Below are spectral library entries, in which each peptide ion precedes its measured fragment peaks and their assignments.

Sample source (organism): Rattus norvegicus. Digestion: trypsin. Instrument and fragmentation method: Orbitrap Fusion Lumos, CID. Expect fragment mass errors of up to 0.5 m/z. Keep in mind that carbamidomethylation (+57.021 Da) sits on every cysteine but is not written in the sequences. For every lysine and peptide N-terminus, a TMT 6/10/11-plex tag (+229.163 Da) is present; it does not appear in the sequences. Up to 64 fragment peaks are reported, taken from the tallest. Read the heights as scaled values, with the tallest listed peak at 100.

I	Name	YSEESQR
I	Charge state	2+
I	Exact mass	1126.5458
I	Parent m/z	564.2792
m/e	Rel. Int.	label
175.1	6	y1+
230.2	9
310.2	4
338.1	3
356.2	3
365.2	5	a1+
367.9	4
376.3	3
390.2	28	y3+
393.3	5	b1+
409.6	7
433.3	8
434.0	3
450.2	4
473.2	4
476.2	6
480.2	5	b2+
481.9	4
496.3	5
498.0	5
498.9	4
507.3	9
510.1	5
510.9	7
511.9	3
515.4	4
516.1	3
516.8	5
519.1	19	y4+
519.8	4
528.1	3
531.4	12
532.4	19
533.4	4
537.0	4
540.1	4
541.4	5
542.2	7
543.1	100
546.1	38
547.2	5
549.3	9
554.2	6
555.3	53	precursor-H2O++
558.2	8
581.3	4	a3+
582.3	7
609.3	23	b3+
624.3	3
648.1	3
710.3	5	a4+
735.3	12	y6+
738.4	50	b4+
766.7	4
807.5	3
825.4	17	b5+
898.4	9
925.4	4
935.4	3	b6-H2O+
953.4	16	b6+
969.4	8
970.5	15
971.4	30
972.3	3
Match confidence: confident, 99%